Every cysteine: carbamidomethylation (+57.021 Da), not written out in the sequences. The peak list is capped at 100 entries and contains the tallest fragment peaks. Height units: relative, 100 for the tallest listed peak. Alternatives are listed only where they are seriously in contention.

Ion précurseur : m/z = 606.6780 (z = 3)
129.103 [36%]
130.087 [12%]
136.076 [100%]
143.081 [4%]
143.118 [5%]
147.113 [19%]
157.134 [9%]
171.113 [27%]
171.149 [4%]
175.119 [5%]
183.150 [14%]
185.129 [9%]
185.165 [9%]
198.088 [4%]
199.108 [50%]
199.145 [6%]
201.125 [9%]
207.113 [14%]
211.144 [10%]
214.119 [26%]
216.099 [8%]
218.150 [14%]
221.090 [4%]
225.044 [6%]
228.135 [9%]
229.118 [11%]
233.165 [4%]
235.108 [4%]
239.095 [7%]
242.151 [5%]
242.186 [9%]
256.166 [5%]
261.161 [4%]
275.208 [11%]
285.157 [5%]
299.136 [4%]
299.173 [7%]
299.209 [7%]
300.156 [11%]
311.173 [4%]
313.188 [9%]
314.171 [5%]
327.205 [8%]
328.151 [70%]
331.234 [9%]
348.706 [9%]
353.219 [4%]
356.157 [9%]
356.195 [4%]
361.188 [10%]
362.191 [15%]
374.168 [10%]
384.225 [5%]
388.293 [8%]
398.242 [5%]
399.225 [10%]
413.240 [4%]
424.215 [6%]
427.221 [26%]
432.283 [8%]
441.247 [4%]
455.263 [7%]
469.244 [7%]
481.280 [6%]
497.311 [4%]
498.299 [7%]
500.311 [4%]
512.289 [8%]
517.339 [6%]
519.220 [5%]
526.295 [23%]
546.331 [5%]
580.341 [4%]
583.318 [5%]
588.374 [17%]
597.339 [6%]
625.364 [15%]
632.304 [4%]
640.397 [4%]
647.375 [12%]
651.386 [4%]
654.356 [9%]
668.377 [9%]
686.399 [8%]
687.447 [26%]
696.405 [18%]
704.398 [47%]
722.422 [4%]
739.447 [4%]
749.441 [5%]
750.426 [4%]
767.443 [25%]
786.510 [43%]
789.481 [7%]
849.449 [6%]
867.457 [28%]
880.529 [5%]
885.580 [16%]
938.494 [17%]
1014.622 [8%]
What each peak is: {"imm Y": 136.076, "y(7)": 704.398, "y(1)-H2O": 129.103, "y(8)": 867.457, "b(2)": 171.113, "int GGV": 214.119, "b(9)": 767.443, "b(6)": 526.295, "y(1)": 147.113, "b(8)": 696.405, "y(9)": 938.494, "b(7)": 625.364, "y(2)": 218.150, "y(6)": 647.375, "y(1)-NH3": 130.087, "int GTNT": 374.168, "y(2)-NH3": 201.125, "int AVAA": 313.188, "y(3)": 331.234, "b(3)": 228.135, "b(4)": 327.205, "y(4)": 432.283, "b(5)": 455.263, "a(4)": 299.209, "int VQA": 299.173, "y(8)-H2O": 849.449, "int AAL": 256.166, "int AVA": 242.151, "int GVQ": 285.157, "y(5)": 546.331, "a(2)": 143.118, "int VQAV": 398.242, "b(10)": 880.529, "int GVQA": 356.195, "a(9)": 739.447}
Peptide: LGGVQAVAALAYGTNTIAK
ID confidence: 0.99
Molecular formula: C81H136N22O25 | Error: +4.1 ppm | Intensity explained: 46% | Bond coverage: 17 of 18 | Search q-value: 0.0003 | Order taken from the database: L1-G2

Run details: The sample under study is from Nitrospira moscoviensis. Experimental condition: strain: M-1; genome: NZ_CP011801.1; material: cells; medium: NOB mineral salts medium with nitrite; setting: membrane bioreactor, steady state; extract: membrane protein fraction (DDM solubilised). The peptides come from proteins digested with trypsin. The data come from Q Exactive.